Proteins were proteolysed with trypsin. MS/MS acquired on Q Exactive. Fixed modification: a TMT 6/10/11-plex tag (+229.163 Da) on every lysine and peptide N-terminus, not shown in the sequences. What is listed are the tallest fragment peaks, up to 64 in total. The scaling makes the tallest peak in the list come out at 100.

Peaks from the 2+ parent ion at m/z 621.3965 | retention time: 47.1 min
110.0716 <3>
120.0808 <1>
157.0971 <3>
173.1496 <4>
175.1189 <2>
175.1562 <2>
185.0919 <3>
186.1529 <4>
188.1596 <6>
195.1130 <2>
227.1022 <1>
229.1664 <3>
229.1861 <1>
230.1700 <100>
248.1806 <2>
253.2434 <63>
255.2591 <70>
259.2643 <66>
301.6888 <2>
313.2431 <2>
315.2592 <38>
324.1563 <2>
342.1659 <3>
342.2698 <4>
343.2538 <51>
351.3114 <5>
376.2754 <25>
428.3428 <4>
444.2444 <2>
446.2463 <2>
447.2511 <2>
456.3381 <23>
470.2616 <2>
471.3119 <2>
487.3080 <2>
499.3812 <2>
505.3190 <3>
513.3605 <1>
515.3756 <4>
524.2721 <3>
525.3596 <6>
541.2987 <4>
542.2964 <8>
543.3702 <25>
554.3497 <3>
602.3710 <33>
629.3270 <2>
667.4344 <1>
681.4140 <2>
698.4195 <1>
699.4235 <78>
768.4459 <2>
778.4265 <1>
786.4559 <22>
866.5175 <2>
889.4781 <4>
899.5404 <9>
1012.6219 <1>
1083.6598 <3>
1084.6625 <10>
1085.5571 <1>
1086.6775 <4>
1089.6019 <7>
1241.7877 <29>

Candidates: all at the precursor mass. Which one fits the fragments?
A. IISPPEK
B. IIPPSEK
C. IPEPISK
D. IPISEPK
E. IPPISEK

(A)

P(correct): 0.99
Annotated peaks:
| m/z | ion |
|---|---|
| 230.17 | intact tag |
| 699.42 | y4 |
| 343.25 | b1 |
| 315.26 | a1 |
| 602.37 | y3 |
| 1241.79 | prec |
| 376.28 | y1 |
| 543.37 | b3 |
| 456.34 | b2 |
| 786.46 | y5 |
| 899.54 | y6 |
| 525.36 | b3-H2O |
| 428.34 | a2 |
| 515.38 | a3 |
| 157.10 | int SP-CO |
| 505.32 | y2 |
| 185.09 | int SP |
| 324.16 | int PPE |
| 768.45 | y5-H2O |
| 681.41 | y4-H2O |
| 866.52 | b6 |
| 487.31 | y2-H2O |
| 195.11 | int PP |
| 227.10 | int PE |